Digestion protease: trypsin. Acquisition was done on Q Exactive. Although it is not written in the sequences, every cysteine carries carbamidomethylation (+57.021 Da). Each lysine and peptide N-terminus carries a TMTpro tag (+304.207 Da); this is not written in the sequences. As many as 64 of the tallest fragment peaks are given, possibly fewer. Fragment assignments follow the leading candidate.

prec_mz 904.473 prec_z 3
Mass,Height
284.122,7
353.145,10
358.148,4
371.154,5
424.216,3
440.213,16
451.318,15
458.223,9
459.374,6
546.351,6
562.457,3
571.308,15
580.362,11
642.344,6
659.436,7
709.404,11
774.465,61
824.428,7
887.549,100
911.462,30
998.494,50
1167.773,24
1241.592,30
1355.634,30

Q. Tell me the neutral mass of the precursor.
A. M = (m/z − 1.00728) × 3 = 2710.397 Da.

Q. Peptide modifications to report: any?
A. Nope.

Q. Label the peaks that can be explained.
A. 451.318 = y1, 580.362 = y2, 709.404 = y3, 824.428 = y4, 911.462 = y5, 998.494 = y6, 1241.592 = y8, 1355.634 = y9, 546.351 = b3, 659.436 = b4, 774.465 = b5, 887.549 = b6, 284.122 = PDA internal, 358.148 = NGW internal, 371.154 = PDAS internal

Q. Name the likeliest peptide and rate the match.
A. AGLLDLPDASVNGWSSDEEK
Confidence: 99%
Also possible: nothing close

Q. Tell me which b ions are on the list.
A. b3, b4, b5 and b6.

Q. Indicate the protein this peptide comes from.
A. V-type proton ATPase 116 kDa subunit a 3 (TCIRG1, Q13488), residues 676 to 695.

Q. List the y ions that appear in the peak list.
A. y1, y2, y3, y4, y5, y6, y8 and y9.